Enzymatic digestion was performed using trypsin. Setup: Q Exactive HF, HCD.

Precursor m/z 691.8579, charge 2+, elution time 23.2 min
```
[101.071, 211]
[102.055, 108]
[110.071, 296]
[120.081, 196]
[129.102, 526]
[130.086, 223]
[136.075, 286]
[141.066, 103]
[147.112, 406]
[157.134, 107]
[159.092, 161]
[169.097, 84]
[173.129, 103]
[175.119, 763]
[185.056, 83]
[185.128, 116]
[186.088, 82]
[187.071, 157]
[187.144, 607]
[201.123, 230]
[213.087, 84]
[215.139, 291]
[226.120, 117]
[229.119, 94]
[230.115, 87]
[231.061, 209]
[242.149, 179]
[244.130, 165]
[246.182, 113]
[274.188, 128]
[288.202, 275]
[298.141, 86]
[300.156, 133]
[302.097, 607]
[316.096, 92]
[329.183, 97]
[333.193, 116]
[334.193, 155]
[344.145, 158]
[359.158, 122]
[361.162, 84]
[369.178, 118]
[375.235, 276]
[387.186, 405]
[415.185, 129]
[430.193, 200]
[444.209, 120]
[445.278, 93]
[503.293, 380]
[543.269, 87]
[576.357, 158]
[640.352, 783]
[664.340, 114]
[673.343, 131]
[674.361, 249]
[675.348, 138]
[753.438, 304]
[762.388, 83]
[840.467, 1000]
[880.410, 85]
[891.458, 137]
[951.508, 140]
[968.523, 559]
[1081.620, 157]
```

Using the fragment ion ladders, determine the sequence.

The neutral mass is 1381.701 Da for the 2+ precursor at m/z 691.8579.

Stepping through the y ions from the C-terminus, beginning from water plus a proton (19.018):
y1 175.119: +156.101 = R
y2 274.188: +99.069 = V
y3 375.235: +101.047 = T
y4 503.293: +128.058 = Q
y5 640.352: +137.059 = H
y6 753.438: +113.086 = L/I
y7 840.467: +87.029 = S
y8 968.523: +128.056 = Q
y9 1081.620: +113.097 = L/I
Step from the last y ion to MH+: 301.09 = a gap that could be D + W

The b series is read from the N-terminus and starts from a proton (1.007):
b ion 187.071: +186.064 = a gap that could be W, or A + D, or E + G
b ion 302.097: +115.026 = D
b ion 415.185: +113.088 = L/I
b ion 880.410: +465.225 = residues not identified by this step

Result: <186.064>DLQSLHQTVR, incomplete where a mass is shown. Each L may be isoleucine.

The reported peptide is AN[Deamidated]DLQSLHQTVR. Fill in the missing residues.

AN[Deamidated] weighs 186.064, for the gap of 186.064.
Calculated mass 1381.695 Da; observed 1381.701 Da.

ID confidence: 0.98
Marked peaks:
  101.071 imm. Q
  110.071 imm. H
  173.129 internal SL-CO
  175.119 y1
  187.071 b2
  201.123 internal SL
  229.119 internal DL
  230.115 internal QT
  231.061 internal N[Deamidated]D
  242.149 internal LQ
  274.188 y2
  302.097 b3
  329.183 internal LQS
  344.145 internal N[Deamidated]DL
  375.235 y3
  387.186 a4
  415.185 b4
  444.209 internal DLQS
  503.293 y4
  640.352 y5
  753.438 y6
  840.467 y7
  880.410 b8
  951.508 y8-NH3
  968.523 y8
  1081.620 y9